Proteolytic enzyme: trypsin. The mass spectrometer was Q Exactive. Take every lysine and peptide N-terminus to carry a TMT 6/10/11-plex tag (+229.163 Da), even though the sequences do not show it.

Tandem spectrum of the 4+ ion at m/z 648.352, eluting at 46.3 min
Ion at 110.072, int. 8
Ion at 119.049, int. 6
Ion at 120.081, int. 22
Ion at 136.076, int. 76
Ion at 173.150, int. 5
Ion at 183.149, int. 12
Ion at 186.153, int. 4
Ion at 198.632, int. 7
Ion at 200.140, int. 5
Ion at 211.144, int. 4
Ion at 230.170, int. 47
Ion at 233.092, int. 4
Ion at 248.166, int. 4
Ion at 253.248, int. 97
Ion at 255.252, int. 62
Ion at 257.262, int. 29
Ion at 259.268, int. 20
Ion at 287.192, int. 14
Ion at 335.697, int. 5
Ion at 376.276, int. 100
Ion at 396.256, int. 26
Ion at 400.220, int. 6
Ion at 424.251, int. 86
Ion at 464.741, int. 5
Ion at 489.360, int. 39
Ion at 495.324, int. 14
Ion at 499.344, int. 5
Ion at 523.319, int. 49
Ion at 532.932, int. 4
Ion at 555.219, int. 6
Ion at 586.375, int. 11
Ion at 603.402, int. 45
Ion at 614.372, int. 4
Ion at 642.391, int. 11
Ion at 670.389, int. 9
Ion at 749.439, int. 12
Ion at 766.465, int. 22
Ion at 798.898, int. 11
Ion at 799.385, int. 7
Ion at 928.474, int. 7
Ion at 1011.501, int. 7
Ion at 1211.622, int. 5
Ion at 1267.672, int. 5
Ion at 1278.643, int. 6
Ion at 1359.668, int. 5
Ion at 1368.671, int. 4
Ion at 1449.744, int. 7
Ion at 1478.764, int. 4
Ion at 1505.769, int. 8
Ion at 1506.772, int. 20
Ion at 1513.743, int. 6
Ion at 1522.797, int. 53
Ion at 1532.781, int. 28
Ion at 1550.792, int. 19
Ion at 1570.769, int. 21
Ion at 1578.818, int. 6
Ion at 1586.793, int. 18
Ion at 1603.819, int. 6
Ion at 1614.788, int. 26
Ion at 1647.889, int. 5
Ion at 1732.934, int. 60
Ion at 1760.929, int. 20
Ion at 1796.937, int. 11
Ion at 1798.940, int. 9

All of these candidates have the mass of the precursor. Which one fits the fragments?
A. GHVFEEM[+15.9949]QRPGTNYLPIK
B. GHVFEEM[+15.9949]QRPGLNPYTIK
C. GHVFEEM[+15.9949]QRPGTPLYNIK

Best fit: C

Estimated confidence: 99%
Fragment matches:
110.07: imm H
120.08: imm F
136.08: imm Y
183.15: PL-CO internal
211.14: PL internal
230.17: whole tag
287.19: b1
335.70: b4++
376.28: y1
396.26: a2
400.22: b5++
424.25: b2
464.74: b6++
489.36: y2
495.32: a3
523.32: b3
586.38: y3-NH3
603.40: y3
642.39: a4
670.39: b4
749.44: y4-NH3
766.47: y4
798.90: b12-H2O++
799.39: b12-NH3++
928.47: b6
1359.67: b9
1449.74: b11-CH4SO
1513.74: b11
1550.79: b12-CH4SO
1586.79: a12
1614.79: b12
1760.93: b14-CH4SO